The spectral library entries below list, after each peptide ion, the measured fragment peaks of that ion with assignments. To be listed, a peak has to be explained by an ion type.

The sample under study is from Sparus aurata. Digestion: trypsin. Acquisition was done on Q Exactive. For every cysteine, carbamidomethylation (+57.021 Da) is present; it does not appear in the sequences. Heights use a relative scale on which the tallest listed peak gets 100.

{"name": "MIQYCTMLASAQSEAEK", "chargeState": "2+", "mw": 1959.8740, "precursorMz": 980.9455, "peaks": [[136.075,20.1,"immonium Y"],[147.112,18.0,"y1"],[217.136,100.0,"a2"],[242.148,18.0,"internal IQ"],[245.131,24.2,"b2"],[292.127,25.0,"internal QY"],[347.191,16.8,"y3"],[373.188,80.5,"b3"],[536.250,22.3,"b4"],[563.265,21.7,"y5"],[762.359,30.1,"y7"],[849.392,73.8,"y8"],[849.875,25.0,"y15-H2O++"],[920.427,73.7,"y9"],[1033.510,48.4,"y10"],[1164.545,18.0,"y11"],[1265.596,40.1,"y12"],[1425.629,43.5,"y13"],[1588.691,59.8,"y14"]]}
How sure: secure

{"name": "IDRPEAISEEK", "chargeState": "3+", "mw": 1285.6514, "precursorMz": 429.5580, "peaks": [[101.107,2.6,"immonium K"],[102.055,26.1,"immonium E"],[129.102,41.9,"y1-H2O"],[130.086,26.8,"y1-NH3"],[147.112,40.5,"y1"],[157.133,5.2,"internal AI-CO"],[185.127,2.6,"internal AI"],[189.086,8.7,"internal SE-CO"],[201.122,5.9,"a2"],[217.081,16.1,"internal SE"],[227.101,2.8,"internal PE"],[229.117,3.3,"b2"],[254.160,3.3,"internal RP"],[258.143,45.8,"y2-H2O"],[272.134,9.8,"internal DR"],[276.154,38.7,"y2"],[298.138,3.5,"internal PEA"],[306.159,4.6,"b5++"],[341.677,5.3,"b6++"],[346.123,4.9,"internal SEE"],[383.201,3.9,"internal RPE"],[385.217,8.7,"b3"],[387.185,10.5,"y3-H2O"],[405.196,5.3,"y3"],[451.724,3.1,"y8++"],[454.239,3.0,"internal RPEA"],[474.218,3.1,"y4-H2O"],[492.227,55.8,"y4"],[498.228,12.0,"internal DRPE"],[520.768,3.8,"y9-H2O++"],[529.774,27.6,"y9++"],[578.282,10.1,"y10-H2O++"],[583.317,5.3,"a5"],[587.288,100.0,"y10++"],[605.310,10.5,"y5"],[611.311,32.2,"b5"],[654.353,20.9,"a6"],[664.339,2.6,"b6-H2O"],[676.348,7.0,"y6"],[682.348,56.0,"b6"],[795.429,2.9,"b7"],[902.441,7.0,"y8"]]}
How sure: secure